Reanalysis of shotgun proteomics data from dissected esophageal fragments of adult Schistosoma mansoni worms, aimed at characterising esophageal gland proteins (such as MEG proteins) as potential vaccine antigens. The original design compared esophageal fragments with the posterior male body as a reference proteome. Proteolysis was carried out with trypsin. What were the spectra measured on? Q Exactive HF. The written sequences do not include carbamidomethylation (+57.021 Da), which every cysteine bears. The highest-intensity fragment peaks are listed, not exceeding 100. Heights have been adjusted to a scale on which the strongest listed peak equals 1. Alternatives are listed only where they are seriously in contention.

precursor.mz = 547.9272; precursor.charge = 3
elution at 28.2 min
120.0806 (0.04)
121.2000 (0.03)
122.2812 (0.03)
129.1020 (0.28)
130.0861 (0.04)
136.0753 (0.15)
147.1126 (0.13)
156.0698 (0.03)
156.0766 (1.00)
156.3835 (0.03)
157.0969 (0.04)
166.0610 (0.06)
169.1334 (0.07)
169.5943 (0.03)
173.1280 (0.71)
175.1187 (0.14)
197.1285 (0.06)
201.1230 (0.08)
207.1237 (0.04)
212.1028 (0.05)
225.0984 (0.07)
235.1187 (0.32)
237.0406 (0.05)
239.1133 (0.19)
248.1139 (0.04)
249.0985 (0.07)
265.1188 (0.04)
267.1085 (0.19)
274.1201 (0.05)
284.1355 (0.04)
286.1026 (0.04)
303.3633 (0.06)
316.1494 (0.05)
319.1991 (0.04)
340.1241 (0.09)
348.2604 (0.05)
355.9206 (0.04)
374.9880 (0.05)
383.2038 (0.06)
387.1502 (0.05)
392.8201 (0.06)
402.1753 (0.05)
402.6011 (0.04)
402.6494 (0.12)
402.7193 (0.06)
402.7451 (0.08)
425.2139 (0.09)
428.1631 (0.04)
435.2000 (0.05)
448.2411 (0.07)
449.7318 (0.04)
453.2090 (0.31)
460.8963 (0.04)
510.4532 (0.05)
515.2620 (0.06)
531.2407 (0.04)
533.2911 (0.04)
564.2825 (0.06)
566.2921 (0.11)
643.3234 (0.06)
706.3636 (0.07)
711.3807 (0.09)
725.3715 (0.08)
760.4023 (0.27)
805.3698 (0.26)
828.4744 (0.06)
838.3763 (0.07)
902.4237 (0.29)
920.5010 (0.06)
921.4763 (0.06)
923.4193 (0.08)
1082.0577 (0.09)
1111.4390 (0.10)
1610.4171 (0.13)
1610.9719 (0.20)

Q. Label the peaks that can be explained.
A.
- 147.1126: y1 +K
- 319.1991: y3 +AT
- 448.2411: y4 +E
- 805.3698: y7 +NQD
- 902.4237: y8 +P
- 225.0984: b2 +HS
- 340.1241: b3 +D
- 453.2090: b4 +I
- 566.2921: b5 +L
- 129.1020: y1-18
- 130.0861: y1-17
- 643.3234: y12-17(2+)
- 435.2000: b4-18
- 425.2139: a4

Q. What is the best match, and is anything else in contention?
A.
1. HSDILSSPNQDEATK 99%